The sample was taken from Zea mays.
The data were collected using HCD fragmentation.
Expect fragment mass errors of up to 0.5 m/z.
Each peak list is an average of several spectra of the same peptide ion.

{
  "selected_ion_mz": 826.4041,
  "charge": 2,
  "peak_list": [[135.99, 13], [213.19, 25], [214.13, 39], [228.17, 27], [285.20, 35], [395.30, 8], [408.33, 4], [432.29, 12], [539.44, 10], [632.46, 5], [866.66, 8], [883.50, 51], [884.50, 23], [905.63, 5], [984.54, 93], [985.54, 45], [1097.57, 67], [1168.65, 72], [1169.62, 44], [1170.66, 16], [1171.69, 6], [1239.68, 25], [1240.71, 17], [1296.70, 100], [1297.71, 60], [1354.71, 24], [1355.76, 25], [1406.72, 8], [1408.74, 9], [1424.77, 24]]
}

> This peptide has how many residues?
It contains 14 residues.

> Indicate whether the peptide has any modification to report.
Yes, the peptide carries carbamidomethylation on C11.

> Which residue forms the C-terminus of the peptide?
R = arginine.

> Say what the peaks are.
432.29: y3
883.50: y6
984.54: y7
1097.57: y8
1168.65: y9
1239.68: y10
1296.70: y11
1424.77: y12
228.17: b2
1406.72: y12-H2O
395.30: b4-H2O
135.99: Y immonium
884.50: y6 isotope
985.54: y7 isotope
1169.62: y9 isotope
1240.71: y10 isotope
1297.71: y11 isotope

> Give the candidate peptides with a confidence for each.
#1 NLQGAALTYQC(+57.02)AWR	0.99

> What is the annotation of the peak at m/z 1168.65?
Peak m/z 1168.65 -> y9: the last 9 residues (ALTYQCAWR), charge 1+.